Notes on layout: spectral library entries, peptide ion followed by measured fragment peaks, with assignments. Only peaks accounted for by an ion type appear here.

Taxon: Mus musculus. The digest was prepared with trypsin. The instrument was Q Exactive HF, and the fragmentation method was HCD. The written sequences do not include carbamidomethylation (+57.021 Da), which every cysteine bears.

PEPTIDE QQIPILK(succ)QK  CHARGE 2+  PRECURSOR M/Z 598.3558
101.071 [0.32] "a1"
129.102 [0.85] "y1-H2O"
130.086 [0.37] "y1-NH3"
147.112 [0.65] "y1"
239.113 [0.81] "b2-H2O"
240.096 [0.76] "b2-NH3"
257.124 [0.66] "b2"
352.197 [0.37] "b3-H2O"
413.755 [0.31] "y6^2"
503.287 [0.37] "y3"
552.339 [0.25] "internal PILK(succ)"
616.366 [0.51] "y4"
826.500 [1.00] "y6"
Estimated probability: 99%